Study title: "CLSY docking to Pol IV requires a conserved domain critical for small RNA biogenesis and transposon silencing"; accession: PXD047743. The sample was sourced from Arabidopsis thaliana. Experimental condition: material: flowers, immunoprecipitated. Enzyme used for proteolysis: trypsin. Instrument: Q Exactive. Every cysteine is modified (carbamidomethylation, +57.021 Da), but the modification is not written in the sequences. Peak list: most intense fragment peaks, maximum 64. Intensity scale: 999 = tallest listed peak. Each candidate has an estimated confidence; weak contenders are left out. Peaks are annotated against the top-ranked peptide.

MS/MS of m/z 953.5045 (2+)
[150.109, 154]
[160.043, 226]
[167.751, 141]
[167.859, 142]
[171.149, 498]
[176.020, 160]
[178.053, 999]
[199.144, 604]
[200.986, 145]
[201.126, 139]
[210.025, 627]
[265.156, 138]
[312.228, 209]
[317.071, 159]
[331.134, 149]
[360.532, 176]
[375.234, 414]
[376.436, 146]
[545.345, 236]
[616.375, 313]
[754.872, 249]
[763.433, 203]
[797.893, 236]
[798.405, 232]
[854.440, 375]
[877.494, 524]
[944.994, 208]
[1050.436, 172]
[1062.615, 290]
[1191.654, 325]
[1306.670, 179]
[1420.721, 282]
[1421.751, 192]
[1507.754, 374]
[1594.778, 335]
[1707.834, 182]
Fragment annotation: 375.234 (y3) | 545.345 (y5) | 616.375 (y6) | 763.433 (y7) | 877.494 (y8) | 1062.615 (y10) | 1191.654 (y11) | 1306.670 (y12) | 1420.721 (y13) | 1507.754 (y14) | 1594.778 (y15) | 797.893 (y15²⁺) | 1707.834 (y16) | 854.440 (y16²⁺) | 199.144 (b2) | 312.228 (b3) | 171.149 (a2) | 944.994 (p-NH3²⁺)
Possible peptides: {"VVLSSNDEGKNFAAVSLR": "very strong, 99%"}
Mods: none
Theoretical neutral mass: 1904.9956 Da
Error: -0.6 ppm
Share of listed intensity explained: 57%
Backbone bonds with an ion: 12 of 17
Observed mass: 1904.994 Da
Residues the ladder does not order: G9-K10, A14-V15, S16-R18